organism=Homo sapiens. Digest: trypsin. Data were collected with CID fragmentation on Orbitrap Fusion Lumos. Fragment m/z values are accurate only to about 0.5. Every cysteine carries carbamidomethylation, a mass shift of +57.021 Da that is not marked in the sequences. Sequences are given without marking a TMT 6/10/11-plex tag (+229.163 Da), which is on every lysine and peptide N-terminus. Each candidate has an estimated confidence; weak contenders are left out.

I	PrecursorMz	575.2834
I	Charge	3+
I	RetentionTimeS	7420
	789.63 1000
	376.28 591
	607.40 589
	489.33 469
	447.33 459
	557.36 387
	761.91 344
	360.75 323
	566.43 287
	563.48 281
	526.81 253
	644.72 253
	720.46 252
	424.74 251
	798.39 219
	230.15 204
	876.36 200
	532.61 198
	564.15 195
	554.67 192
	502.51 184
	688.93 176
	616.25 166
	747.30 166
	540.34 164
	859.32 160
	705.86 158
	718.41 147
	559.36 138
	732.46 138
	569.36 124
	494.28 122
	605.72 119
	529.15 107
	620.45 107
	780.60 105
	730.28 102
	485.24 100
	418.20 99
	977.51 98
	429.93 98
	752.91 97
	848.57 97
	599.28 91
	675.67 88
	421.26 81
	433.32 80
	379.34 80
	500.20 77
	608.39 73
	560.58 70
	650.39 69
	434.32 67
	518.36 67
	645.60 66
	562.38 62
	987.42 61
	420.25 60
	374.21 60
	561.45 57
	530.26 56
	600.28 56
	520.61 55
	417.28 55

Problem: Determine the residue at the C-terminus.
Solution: Glutamine, i.e. Q.

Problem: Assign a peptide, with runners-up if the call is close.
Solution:
- TIYLQEMMHSNQ	high, 99%

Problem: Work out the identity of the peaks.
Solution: 360.75 = b4++ | 374.21 = y6++ | 485.24 = y4 | 489.33 = b6++ | 559.36 = y9++ | 569.36 = precursor-H2O+++ | 599.28 = y5-NH3 | 607.40 = b3 | 608.39 = b3 13C | 616.25 = y5 | 620.45 = b8++ | 720.46 = b4 | 730.28 = y6-NH3 | 732.46 = b10++ | 747.30 = y6 | 780.60 = b11-H2O++ | 789.63 = b11++ | 848.57 = b5 | 859.32 = y7-NH3 | 876.36 = y7 | 977.51 = b6 | 987.42 = y8-NH3

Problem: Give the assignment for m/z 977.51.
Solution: m/z: 977.51 | Ion: b6 | Description: the first 6 residues (TIYLQE), charge 1+